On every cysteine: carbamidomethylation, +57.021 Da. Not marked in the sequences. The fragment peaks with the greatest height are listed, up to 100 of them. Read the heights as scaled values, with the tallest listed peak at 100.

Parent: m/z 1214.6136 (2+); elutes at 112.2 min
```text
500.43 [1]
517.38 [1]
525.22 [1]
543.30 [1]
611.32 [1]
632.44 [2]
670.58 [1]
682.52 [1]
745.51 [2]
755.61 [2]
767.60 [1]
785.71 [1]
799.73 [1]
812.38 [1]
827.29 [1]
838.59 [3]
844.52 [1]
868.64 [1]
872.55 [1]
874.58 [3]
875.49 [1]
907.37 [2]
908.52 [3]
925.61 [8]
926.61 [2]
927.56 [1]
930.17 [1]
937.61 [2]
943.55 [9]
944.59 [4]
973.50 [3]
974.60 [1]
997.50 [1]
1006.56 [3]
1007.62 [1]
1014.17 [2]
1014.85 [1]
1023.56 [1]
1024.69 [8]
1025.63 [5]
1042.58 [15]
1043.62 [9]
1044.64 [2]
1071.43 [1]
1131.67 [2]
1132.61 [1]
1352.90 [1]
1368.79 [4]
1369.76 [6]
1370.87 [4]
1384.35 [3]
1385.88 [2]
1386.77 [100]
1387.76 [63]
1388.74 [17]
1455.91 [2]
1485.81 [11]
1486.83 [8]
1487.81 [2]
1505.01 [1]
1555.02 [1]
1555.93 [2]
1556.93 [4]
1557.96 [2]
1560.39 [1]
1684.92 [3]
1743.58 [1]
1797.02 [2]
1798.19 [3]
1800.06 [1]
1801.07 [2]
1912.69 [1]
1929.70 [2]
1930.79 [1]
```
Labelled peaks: 517.38 [y4], 632.44 [y5], 874.58 [y7], 875.49 [y7 isotope], 925.61 [b9-H2O], 943.55 [b9], 944.59 [b9 isotope], 973.50 [y8], 974.60 [y8 isotope], 1024.69 [b10-H2O], 1042.58 [b10], 1043.62 [b10 isotope], 1044.64 [y9], 1131.67 [y10], 1132.61 [y10 isotope], 1368.79 [y13-H2O], 1369.76 [y13-NH3], 1370.87 [y13-NH3 isotope], 1386.77 [y13], 1387.76 [y13 isotope], 1485.81 [y14], 1486.83 [y14 isotope], 1556.93 [y15], 1557.96 [y15 isotope], 1684.92 [y16], 1797.02 [b18]
ID: SSLLVEDQAVPTGSAVEIDNQQK
Confidence in the match: 0.99
Other possibilities: nothing close
Chemical formula: C102H170N28O40; Calculated monoisotopic mass: 2427.2129 Da; Error: -0.1 ppm; Matched intensity: 75%; Bond coverage: 10 of 22; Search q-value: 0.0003; Taxon: Bdellovibrio bacteriovorus; Order taken from the database: S1-D7, P11-G13, E17-I18, N20-K23

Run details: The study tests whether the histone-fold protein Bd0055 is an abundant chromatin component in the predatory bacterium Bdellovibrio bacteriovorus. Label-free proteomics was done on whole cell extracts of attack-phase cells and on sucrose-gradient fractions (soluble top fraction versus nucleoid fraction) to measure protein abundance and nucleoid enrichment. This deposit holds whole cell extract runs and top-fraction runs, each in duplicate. The sample: organism: Bdellovibrio bacteriovorus; material: cells; extract: sucrose gradient top fraction (soluble cytosolic proteins); method: LTQ Orbitrap Velos, CID, 120 min stepped gradient. Proteins were cut into peptides with trypsin. Fragmentation type: CID. Fragment m/z values are accurate only to about 0.5.